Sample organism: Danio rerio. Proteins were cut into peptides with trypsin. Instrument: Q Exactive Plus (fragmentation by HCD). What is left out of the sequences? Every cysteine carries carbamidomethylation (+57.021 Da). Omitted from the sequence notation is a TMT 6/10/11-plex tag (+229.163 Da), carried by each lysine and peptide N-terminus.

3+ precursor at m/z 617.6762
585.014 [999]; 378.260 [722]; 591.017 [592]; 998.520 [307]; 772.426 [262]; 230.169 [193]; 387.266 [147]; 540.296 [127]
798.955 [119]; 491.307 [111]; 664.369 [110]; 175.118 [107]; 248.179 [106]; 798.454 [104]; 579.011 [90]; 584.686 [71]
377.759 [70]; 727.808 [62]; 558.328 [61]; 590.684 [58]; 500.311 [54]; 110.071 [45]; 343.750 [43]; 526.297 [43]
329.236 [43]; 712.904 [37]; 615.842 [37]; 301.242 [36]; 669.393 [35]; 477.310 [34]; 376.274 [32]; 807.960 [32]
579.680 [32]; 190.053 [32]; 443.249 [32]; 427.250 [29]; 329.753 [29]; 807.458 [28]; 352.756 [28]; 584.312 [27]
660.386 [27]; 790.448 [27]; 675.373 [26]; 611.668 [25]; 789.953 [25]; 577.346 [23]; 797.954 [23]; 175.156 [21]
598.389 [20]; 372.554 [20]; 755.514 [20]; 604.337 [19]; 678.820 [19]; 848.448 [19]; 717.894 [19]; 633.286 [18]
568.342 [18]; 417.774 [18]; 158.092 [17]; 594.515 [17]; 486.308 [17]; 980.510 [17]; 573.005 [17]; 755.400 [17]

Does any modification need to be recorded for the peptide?
Affirmative: phosphorylation on S3.

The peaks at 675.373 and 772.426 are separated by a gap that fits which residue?
Gap of 97.053 observed, consistent with residue mass 97.053 for proline (P).

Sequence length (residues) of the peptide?
The peptide has 12 residues.

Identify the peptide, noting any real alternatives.
VKS[Phospho]PEPATSLQR
Confidence: very strong, 99%
Close rivals: -

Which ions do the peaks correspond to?
175.118 = y(1), 604.337 = y(5), 675.373 = y(6), 772.426 = y(7), 998.520 = y(9), 329.236 = b(1), 343.750 = b(2)++, 427.250 = b(3)++, 540.296 = b(5)++, 158.092 = y(1)-NH3, 755.400 = y(7)-NH3, 980.510 = y(9)-H2O, 712.904 = y(11)-H3PO4++, 755.514 = b(3)-H3PO4, 378.260 = b(3)-H3PO4++, 491.307 = b(5)-H3PO4++, 669.393 = b(9)-H3PO4++, 301.242 = a(1), 585.014 = parent-H3PO4+++, 611.668 = parent-H2O+++, 230.169 = intact tag